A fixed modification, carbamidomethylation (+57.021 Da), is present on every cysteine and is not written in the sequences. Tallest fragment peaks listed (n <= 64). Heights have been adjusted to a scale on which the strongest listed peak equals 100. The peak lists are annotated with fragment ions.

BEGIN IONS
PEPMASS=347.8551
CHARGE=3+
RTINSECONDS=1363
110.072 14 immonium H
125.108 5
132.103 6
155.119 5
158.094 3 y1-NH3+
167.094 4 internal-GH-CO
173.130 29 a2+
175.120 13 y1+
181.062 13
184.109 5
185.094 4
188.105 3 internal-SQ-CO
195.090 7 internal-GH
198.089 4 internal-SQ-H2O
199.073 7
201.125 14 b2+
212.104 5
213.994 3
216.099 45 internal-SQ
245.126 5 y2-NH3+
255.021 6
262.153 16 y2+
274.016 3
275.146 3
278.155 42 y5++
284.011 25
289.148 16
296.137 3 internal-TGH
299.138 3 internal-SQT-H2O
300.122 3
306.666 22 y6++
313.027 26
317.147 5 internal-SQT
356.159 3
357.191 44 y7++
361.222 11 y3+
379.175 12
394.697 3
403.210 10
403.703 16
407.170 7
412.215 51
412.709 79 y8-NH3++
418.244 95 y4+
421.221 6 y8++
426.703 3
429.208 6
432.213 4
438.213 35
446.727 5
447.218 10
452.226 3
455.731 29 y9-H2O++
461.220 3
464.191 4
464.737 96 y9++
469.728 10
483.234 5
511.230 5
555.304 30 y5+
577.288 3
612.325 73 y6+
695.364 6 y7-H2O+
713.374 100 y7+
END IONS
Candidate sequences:
1. LSQTGHGVSR | 99%
Theoretical neutral mass: 1040.5363 Da; Matched intensity: 71%; Backbone bonds with an ion: 9 of 9; From protein: F-BAR domain only protein 1 (FCHO1, O14526); Residues: 604-613; Organism: Homo sapiens

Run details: The origin of the sample is Homo sapiens. Fragmentation by HCD.